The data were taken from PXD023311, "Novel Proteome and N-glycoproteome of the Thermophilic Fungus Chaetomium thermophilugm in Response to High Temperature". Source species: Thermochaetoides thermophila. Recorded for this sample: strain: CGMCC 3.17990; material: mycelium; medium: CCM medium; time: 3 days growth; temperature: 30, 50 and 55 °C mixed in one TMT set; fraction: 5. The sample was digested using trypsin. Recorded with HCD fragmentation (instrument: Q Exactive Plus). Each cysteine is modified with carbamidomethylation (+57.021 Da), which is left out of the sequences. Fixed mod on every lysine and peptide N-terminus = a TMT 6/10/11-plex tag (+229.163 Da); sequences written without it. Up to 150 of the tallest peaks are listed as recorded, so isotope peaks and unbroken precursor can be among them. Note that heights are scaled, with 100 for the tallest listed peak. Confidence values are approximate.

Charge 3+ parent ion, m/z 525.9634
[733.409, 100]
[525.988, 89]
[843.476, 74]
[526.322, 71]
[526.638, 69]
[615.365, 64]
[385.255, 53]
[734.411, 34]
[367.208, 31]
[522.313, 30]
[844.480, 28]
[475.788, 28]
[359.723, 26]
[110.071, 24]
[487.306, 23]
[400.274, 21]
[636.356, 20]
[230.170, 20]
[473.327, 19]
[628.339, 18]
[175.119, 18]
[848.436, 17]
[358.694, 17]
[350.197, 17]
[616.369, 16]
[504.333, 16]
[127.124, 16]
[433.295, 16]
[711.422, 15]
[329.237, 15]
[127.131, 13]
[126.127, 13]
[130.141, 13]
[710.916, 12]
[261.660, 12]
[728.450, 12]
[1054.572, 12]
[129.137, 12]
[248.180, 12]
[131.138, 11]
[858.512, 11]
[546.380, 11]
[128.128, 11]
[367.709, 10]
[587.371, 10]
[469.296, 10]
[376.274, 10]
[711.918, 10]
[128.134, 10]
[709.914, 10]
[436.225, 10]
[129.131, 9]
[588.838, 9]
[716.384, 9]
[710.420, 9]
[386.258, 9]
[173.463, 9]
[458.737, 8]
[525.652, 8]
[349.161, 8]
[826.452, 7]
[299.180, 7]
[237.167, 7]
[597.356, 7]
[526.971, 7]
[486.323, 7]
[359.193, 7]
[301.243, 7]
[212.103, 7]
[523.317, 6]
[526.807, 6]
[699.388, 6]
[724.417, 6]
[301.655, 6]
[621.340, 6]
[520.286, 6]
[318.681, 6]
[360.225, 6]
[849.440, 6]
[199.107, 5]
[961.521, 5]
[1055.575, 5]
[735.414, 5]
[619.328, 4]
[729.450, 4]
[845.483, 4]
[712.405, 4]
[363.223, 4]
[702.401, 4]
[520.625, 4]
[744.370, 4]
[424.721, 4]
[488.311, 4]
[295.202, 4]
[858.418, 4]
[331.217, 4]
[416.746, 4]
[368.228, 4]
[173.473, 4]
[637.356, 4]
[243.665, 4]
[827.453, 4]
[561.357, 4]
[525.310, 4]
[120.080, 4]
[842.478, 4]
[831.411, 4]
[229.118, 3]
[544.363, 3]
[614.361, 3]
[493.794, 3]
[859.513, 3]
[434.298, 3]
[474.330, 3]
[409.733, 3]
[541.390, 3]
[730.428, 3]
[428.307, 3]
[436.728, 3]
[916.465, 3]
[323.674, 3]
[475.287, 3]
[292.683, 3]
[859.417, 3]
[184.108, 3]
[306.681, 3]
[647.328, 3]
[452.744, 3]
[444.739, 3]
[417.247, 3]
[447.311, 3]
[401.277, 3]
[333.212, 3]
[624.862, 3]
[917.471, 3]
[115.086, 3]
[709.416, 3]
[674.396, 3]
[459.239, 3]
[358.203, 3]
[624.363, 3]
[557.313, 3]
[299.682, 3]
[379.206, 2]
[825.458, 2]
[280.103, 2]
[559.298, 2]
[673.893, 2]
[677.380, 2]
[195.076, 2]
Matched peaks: 175.119 = y1; 385.255 = y3; 522.313 = y4; 261.660 = y4(2+); 636.356 = y5; 318.681 = y5(2+); 733.409 = y6; 367.208 = y6(2+); 848.436 = y7; 424.721 = y7(2+); 961.521 = y8; 329.237 = b1; 400.274 = b2; 487.306 = b3; 615.365 = b4; 728.450 = b5; 843.476 = b6; 1054.572 = b8; 368.228 = y3-NH3; 619.328 = y5-NH3; 716.384 = y6-NH3; 358.694 = y6-NH3(2+); 831.411 = y7-NH3; 469.296 = b3-H2O; 597.356 = b4-H2O; 711.422 = b5-NH3; 825.458 = b6-H2O; 826.452 = b6-NH3; 301.243 = a1; 587.371 = a4; 520.286 = parent-NH3(3+); 184.108 = PN-CO internal; 212.103 = PN internal; 229.118 = LD internal; 349.161 = PNH internal; 559.298 = PNHPI internal; 110.071 = immonium H; 230.170 = cleaved tag; 126.127 = reporter; 127.124 = reporter; 127.131 = reporter; 128.128 = reporter; 128.134 = reporter; 129.131 = reporter; 129.137 = reporter; 130.141 = reporter; 131.138 = reporter; 359.193 = y6-NH3(2+) 13C; 367.709 = y6(2+) 13C; 386.258 = y3 13C; 401.277 = b2 13C; 488.311 = b3 13C; 520.625 = parent-NH3(3+) 13C; 523.317 = y4 13C; 616.369 = b4 13C; 637.356 = y5 13C; 729.450 = b5 13C; 734.411 = y6 13C; 735.414 = y6 13C2; 827.453 = b6-NH3 13C; 844.480 = b6 13C; 845.483 = b6 13C2; 849.440 = y7 13C; 1055.575 = b8 13C
Peptide call: VASQLDPNHPIR (confidence 99%)
Elemental formula: C66[13C]4H115N20[15N]O20 | Precursor mass error: -3.0 ppm | Cleavages seen: 10 of 11 | Order not shown by the fragments: P10-I11